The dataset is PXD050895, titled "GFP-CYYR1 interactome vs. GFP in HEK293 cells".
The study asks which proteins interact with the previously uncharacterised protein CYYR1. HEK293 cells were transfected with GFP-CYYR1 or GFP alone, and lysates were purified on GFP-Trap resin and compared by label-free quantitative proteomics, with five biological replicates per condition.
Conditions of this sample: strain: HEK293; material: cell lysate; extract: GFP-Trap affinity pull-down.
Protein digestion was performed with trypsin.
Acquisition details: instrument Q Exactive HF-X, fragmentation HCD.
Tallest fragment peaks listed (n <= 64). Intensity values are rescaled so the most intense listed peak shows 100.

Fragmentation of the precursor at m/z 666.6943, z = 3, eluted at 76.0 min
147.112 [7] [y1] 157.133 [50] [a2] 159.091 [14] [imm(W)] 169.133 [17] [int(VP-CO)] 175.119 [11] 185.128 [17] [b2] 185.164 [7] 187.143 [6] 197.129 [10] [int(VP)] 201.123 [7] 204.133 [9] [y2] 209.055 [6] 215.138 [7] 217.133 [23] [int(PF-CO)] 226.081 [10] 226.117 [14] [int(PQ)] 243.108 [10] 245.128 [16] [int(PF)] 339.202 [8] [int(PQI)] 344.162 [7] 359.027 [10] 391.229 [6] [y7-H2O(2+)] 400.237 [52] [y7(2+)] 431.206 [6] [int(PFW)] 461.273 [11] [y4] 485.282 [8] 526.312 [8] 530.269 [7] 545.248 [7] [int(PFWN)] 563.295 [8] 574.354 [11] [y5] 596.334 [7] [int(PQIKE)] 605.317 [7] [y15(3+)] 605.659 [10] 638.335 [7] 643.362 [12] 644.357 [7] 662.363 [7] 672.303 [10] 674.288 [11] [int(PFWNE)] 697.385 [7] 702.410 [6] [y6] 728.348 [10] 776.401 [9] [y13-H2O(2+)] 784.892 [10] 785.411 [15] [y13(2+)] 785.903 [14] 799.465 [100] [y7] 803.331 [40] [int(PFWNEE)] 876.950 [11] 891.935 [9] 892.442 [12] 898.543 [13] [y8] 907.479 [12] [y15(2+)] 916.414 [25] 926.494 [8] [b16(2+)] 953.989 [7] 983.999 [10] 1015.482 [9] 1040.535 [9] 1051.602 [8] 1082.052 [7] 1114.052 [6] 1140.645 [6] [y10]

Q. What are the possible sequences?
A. ALPFWNEEIVPQIKEGK
Confidence: 0.99